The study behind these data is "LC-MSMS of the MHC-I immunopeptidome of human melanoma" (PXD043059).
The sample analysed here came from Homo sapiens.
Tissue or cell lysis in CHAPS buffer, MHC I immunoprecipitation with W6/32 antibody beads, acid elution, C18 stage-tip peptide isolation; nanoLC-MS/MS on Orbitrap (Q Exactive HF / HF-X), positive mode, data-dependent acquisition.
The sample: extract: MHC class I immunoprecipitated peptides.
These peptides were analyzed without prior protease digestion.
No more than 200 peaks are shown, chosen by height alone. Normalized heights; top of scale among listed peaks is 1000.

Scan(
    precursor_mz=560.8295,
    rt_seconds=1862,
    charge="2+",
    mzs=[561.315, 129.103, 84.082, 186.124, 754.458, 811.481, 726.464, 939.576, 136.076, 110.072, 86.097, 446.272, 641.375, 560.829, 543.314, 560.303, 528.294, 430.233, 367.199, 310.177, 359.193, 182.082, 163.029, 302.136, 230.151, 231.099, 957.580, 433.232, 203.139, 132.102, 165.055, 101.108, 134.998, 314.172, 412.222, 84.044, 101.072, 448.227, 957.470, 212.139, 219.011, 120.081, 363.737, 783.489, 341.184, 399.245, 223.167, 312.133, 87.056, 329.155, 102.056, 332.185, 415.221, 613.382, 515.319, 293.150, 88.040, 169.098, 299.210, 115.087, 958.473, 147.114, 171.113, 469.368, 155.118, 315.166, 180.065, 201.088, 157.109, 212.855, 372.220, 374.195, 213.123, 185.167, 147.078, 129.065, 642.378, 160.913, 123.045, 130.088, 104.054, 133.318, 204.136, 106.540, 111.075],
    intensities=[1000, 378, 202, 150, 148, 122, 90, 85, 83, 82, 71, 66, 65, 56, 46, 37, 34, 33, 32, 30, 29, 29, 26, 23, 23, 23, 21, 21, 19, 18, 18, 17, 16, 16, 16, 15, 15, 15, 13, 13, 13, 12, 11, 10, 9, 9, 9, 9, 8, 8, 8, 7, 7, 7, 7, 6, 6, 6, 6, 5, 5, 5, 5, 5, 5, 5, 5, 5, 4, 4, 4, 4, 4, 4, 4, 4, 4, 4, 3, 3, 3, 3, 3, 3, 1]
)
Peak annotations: y1 +Y (182.08); y2 +K (310.18); y3 +G (367.20); b3 +RNK (399.25); b4 +E (528.29); b5 +L (641.38); b6 +I (754.46); b7 +G (811.48); b8 +K (939.58); y2-NH3 (293.15); a5 (613.38); a6 (726.46); a7 (783.49); parent²⁺ (560.83); int IGK (299.21); immonium E-H2O (84.04); immonium K-NH3 (84.08); immonium L/I (86.10); immonium N (87.06); immonium K (101.11); immonium E (102.06); immonium Y (136.08); b5 isotope (642.38)
Peptide candidates:
  RNKELIGKY (almost certain, 99%)
Mods: none
Molecular formula: C50H85N15O14
Theoretical neutral mass: 1119.6400 Da
Backbone bonds with an ion: 6 of 8
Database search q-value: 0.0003
Measured neutral mass: 1119.644 Da